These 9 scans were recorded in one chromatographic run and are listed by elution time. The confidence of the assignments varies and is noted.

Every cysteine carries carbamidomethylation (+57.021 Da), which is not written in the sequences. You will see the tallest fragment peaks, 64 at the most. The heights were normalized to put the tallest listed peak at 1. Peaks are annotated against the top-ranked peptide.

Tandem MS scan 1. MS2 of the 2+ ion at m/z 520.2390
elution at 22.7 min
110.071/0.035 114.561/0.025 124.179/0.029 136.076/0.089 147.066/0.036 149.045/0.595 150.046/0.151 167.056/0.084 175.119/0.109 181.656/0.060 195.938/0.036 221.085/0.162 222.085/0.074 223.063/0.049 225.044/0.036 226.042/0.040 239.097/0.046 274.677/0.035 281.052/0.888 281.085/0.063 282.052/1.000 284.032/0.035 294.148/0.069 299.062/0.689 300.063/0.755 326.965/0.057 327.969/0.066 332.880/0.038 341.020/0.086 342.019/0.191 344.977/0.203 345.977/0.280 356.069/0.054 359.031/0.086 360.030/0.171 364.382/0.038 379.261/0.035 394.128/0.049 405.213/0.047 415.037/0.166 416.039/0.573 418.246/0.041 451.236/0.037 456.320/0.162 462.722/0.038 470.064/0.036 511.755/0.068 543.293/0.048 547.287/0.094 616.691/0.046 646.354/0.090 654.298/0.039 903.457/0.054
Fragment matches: y1 +R (175.12), y3 +TE (405.21), y5 +QL (646.35), y7++ +DY (462.72), b3 +DDY (394.13), immonium Y (136.08)
Suggested sequence: DDYQLTER [long shot, 25%]

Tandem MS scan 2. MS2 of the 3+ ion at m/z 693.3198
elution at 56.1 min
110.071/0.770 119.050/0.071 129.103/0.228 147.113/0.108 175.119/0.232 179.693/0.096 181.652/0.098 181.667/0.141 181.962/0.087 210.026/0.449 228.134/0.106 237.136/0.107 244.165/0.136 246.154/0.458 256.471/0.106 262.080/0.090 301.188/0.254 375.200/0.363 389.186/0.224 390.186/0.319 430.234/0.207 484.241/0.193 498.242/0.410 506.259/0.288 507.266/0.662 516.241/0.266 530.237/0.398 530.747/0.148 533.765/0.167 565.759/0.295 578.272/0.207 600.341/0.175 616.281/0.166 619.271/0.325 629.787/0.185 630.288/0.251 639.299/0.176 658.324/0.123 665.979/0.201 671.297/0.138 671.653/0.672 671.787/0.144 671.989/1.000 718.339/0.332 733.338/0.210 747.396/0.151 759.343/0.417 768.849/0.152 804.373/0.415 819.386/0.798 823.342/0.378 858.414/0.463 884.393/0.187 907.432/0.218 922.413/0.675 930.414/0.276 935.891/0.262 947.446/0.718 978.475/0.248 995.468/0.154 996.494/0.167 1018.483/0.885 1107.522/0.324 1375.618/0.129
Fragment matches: y1 +R (175.12), y2 +A (246.15), y3 +E (375.20), y5 +ED (619.27), y6 +V (718.34), y7 +T (819.39), y8 +Q (947.45), y9 +A (1018.48), y10++ +H (578.27), b7 (823.34), b8 +V (922.41), b9++ +H (530.24), b10++ +A (565.76), b11++ +Q (629.79), y8-NH3 (930.41), b7-CH4SO (759.34), b8-CH4SO (858.41), b9-CH4SO (995.47), precursor-CH4SO+++ (671.65), internal VH (237.14), immonium H (110.07), b11++ M+1 (630.29), precursor-CH4SO+++ M+1 (671.99)
Suggested sequence: DM[+15.9949]AGRFEVHAQTVEDEAR selected as M+1 [near certain, 99%]
Calculated monoisotopic mass: 2075.9331 Da

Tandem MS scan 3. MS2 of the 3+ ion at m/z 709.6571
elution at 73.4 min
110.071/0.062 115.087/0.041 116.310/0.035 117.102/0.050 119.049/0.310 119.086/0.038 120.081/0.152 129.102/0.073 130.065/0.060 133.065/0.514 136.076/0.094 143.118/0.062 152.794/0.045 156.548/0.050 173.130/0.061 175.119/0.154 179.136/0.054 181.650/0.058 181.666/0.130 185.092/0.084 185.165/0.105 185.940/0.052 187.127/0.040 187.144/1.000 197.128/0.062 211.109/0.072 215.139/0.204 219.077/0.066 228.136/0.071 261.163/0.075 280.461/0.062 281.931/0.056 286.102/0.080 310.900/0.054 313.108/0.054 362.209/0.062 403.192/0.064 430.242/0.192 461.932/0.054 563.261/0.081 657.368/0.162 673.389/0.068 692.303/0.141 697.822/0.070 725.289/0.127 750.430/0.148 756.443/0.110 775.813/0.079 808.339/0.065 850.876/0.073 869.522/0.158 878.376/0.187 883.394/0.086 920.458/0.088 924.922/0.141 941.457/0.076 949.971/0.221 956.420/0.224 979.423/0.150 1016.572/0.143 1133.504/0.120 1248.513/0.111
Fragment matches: y1 +R (175.12), y4 +LCD (563.26), y5 +E (692.30), y7 +AD (878.38), y8 +T (979.42), y12++ (725.29), y13++ +T (775.81), y16++ +FLT (956.42), b2 +TI (215.14), b3 +F (362.21), y11-CH4SO (1248.51), b2-H2O (197.13), a2 (187.14), immonium H (110.07), immonium F (120.08)
Suggested sequence: TIFLTTHDM[+15.9949]ATADELCDR selected as M+1 [near certain, 98%]
Calculated monoisotopic mass: 2124.9456 Da
From protein: Fluoroquinolones export ATP-binding protein Rv2688c (Rv2688c, P9WQL7)

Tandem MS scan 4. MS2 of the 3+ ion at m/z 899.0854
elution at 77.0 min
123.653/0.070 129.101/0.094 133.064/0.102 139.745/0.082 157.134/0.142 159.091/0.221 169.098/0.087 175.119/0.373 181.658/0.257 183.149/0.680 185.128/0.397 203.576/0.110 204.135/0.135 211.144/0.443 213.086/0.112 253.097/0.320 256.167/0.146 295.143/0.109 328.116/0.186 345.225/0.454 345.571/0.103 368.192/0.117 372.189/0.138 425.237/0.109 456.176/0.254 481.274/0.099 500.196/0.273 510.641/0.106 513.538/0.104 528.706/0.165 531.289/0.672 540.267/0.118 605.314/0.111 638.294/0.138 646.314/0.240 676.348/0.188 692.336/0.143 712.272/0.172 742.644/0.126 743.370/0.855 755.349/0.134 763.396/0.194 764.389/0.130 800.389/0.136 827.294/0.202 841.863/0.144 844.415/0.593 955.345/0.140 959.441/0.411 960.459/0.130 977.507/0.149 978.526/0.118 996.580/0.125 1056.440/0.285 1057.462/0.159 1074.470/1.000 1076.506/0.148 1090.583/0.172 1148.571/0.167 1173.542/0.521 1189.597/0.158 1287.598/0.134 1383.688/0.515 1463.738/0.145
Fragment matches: y1 +R (175.12), y3 +AV (345.23), y5 +AD (531.29), y6 +D (646.31), y7 +P (743.37), y7++ (372.19), y8 +T (844.42), y9 +D (959.44), y10 +D (1074.47), y11 +V (1173.54), y13 +PL (1383.69), y13++ (692.34), b2 +LA (185.13), b3 +A (256.17), b6 +PGA (481.27), b8 +CN (755.35), a2 (157.13), internal AP (169.10), internal PL-CO (183.15), internal PL (211.14), internal PD (213.09), internal PDD (328.12), internal PLVD (425.24), internal PDDQ (456.18), internal PGACN (500.20), internal PLVDD (540.27)
Suggested sequence: LAAPGACNPDDQTPLVDDTPDADAVR selected as M+1 [near certain, 99%]
Calculated monoisotopic mass: 2693.2239 Da
From protein: Uncharacterized protein Rv1148c (Rv1148c, P9WM55)

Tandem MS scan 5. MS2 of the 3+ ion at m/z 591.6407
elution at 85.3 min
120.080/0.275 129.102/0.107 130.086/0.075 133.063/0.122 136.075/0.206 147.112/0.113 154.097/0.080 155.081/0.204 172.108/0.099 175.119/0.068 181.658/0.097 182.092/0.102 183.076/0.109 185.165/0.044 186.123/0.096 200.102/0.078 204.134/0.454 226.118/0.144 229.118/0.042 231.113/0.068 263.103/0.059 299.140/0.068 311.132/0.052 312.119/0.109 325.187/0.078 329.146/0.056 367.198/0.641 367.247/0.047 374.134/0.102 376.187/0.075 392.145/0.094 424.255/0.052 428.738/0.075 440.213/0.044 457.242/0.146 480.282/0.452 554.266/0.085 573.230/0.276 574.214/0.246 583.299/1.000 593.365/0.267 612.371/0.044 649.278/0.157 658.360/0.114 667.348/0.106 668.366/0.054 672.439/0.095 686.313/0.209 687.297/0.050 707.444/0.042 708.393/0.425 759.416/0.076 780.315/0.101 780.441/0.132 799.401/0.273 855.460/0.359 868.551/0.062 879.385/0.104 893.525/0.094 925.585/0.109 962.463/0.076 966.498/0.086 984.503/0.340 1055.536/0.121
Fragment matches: y1 +R (175.12), y5 (649.28), y6 +M (780.32), y7 +V (879.39), b5 (554.27), b6 +I (667.35), b7 +I (780.44), b8 +I (893.53), b14++ (799.40)
Suggested sequence: ANRPDIIIVMTDEER selected as M+1 [very likely, 85%]
Calculated monoisotopic mass: 1770.8934 Da
From protein: Possible hydrolase (atsF, Q6MX15)

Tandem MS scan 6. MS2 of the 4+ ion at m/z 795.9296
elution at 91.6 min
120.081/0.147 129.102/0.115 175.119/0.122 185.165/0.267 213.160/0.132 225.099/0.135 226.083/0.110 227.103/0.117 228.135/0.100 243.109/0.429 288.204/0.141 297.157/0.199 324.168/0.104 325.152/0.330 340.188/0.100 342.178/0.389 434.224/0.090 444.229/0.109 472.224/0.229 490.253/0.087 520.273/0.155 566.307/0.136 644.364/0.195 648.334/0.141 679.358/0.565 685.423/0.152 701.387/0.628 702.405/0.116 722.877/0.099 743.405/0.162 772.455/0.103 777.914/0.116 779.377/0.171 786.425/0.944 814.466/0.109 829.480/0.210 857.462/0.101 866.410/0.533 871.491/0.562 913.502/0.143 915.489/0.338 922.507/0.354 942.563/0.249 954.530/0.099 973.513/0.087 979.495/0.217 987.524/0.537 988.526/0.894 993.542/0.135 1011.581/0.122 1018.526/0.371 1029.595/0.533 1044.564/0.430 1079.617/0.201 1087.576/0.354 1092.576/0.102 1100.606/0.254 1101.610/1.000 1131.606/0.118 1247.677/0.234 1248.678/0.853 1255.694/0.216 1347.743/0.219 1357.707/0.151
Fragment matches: y5 (520.27), y6 +Q (648.33), y7 +M (779.38), y8 +S (866.41), y9 +I (979.50), y9++ (490.25), y10 +L (1092.58), b2 +VQ (228.14), b17++ (922.51), b19++ +PF (1044.56), y1-H2O (129.10), b16-NH3++ (857.46), b17-H2O++ (913.50), immonium F (120.08)
Suggested sequence: VQAITRPDGKPIEHTSIPFLISMQGTSQK selected as M+1 [very likely, 90%]
Calculated monoisotopic mass: 3178.6809 Da
From protein: Siderophore exporter MmpL5 (mmpL5, P9WJV1)

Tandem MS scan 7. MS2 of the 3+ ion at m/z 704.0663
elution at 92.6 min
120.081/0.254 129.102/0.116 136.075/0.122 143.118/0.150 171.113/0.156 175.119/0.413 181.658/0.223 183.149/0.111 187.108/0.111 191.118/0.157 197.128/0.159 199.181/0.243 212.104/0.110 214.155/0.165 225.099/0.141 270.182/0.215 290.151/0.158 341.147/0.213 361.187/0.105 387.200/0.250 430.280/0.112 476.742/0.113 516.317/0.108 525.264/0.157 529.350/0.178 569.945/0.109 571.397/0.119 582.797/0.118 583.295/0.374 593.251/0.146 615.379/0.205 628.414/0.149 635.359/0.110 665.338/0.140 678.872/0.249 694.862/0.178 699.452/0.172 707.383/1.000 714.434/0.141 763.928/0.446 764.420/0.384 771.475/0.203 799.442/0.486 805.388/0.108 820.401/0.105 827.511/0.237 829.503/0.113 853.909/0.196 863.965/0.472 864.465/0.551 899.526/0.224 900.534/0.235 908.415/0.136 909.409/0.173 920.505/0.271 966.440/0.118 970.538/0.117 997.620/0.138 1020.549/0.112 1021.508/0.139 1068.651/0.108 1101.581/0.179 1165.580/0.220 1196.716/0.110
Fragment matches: y1 +R (175.12), y13++ (635.36), y14++ +S (678.87), y15++ +G (707.38), y16++ +L (763.93), y17++ +A (799.44), y18++ +E (863.97), y19++ +L (920.51), b2 +AV (171.11), b3 +V (270.18), a2 (143.12), y18++ M+1 (864.47)
Suggested sequence: AVVLEALGSGNAGAAVIEGVRR selected as M+1 [very likely, 90%]
Calculated monoisotopic mass: 2108.1702 Da
From protein: L-asparaginase (ansA, P9WPX5)

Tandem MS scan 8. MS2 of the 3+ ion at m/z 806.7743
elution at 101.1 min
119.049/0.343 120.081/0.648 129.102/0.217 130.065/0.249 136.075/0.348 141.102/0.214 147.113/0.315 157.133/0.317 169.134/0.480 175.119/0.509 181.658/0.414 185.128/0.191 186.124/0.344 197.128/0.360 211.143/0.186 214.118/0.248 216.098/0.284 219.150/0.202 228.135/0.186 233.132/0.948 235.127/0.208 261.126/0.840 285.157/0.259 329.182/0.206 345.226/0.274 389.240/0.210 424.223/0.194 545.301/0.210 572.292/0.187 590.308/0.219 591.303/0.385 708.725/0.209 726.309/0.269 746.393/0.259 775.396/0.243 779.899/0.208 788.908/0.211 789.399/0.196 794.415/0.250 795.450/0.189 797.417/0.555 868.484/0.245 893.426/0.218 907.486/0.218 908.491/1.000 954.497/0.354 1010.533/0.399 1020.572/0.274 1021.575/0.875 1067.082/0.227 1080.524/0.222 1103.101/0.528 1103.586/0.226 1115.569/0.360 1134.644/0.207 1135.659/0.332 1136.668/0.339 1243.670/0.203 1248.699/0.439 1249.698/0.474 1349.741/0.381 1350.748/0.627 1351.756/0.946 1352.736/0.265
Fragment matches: y1 +R (175.12), y6 (746.39), y11 (1243.67), y18++ (1010.53), y19++ +L (1067.08), b2 +NV (214.12), b3 +A (285.16), y14-H2O++ (794.42), b8-NH3 (795.45), a2 (186.12)
Suggested sequence: NVALITLSHPQAQNALNLASWR selected as M+1 [toss-up, 55%]

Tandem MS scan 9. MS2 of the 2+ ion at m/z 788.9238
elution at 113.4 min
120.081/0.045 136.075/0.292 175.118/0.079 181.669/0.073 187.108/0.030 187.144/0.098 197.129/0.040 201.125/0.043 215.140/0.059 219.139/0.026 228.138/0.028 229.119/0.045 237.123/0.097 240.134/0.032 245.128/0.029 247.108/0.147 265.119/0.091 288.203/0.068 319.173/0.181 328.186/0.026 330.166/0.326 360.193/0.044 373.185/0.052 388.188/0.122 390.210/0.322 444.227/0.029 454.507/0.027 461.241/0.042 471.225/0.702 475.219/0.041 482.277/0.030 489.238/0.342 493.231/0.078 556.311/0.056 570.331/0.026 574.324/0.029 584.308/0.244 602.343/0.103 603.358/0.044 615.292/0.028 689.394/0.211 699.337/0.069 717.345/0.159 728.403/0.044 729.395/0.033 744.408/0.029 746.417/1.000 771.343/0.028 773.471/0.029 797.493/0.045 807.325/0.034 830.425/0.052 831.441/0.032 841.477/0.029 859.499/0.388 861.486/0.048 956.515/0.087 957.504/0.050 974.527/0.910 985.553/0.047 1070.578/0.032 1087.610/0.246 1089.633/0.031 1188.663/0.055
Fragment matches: y1 +R (175.12), y2 +I (288.20), y7 (797.49), y9 +GM (985.55), y11++ +FA (602.34), b2 +FP (245.13), b4 +AG (373.19), immonium F (120.08)
Suggested sequence: FPAGFAGMPALLDIR selected as M+1 [toss-up, 40%]

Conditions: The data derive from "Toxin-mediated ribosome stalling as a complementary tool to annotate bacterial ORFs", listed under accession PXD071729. The sample analysed here came from Mycobacterium tuberculosis H37Rv. Digested with trypsin. The measurements were made on Orbitrap Eclipse.